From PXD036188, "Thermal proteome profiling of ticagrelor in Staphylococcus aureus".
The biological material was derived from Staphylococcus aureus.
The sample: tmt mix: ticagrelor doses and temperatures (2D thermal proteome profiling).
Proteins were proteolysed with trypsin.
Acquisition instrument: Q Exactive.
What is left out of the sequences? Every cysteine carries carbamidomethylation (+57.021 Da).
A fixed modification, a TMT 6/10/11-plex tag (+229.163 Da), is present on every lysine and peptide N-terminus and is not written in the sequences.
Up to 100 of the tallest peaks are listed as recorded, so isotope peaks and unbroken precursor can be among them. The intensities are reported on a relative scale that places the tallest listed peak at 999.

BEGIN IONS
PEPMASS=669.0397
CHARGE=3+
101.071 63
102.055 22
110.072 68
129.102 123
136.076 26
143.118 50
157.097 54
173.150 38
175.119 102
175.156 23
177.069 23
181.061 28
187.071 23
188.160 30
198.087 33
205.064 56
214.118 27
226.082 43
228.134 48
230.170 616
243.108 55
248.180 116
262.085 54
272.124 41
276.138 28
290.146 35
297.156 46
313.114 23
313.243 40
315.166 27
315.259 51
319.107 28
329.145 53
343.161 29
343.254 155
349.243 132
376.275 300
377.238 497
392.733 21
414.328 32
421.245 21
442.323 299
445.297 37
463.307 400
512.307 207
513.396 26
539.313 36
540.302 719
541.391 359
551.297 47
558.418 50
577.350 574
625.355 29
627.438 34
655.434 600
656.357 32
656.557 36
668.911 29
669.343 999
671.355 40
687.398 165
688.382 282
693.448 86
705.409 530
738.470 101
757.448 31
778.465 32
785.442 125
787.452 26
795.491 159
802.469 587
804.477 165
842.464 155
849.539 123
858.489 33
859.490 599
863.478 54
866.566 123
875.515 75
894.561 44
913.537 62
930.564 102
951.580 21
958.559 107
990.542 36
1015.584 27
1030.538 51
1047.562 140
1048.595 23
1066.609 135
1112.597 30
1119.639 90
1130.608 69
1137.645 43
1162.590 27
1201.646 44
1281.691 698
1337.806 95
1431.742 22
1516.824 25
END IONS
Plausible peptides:
* IVVNM(ox)GVGDAVQNSK 99%
Mods: oxidation on M5
Calculated monoisotopic mass: 2004.1080 Da
Backbone bonds with an ion: 14 of 14
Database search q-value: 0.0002
Source protein: Large ribosomal subunit protein uL5 (rplE, Q99S33)
Order taken from the database: none
What each peak is:
230.170 cleaved tag
655.434 b4
859.490 b6
802.469 b5
577.350 y3
705.409 y4
463.307 y2
541.391 b3
376.275 y1
442.323 b2
688.382 y4-NH3
687.398 y4-H2O
804.477 y5
795.491 b6-CH4SO
343.254 b1
842.464 b6-NH3
1047.562 y8
1066.609 b9-CH4SO
785.442 b5-NH3
129.102 internal-GV-CO
958.559 b7
930.564 a7
738.470 b5-CH4SO
875.515 y6
1130.608 b9
101.071 imm(Q)
205.064 internal-M(ox)G
243.108 internal-QN
157.097 internal-GV
262.085 internal-NM(ox)
329.145 internal-GVGD
315.259 a1
1030.538 y8-NH3
228.134 internal-VQ
894.561 b7-CH4SO
1201.646 b10
1137.645 b10-CH4SO
272.124 internal-VGD
445.297 y2-H2O
990.542 y7
627.438 a4
858.489 y6-NH3
414.328 a2
1112.597 b9-H2O
343.161 internal-VGDA
319.107 internal-NM(ox)G
214.118 internal-VN
1015.584 b8
513.396 a3
787.452 y5-NH3
177.069 internal-M(ox)G-CO
187.071 internal-DA
951.580 b8-CH4SO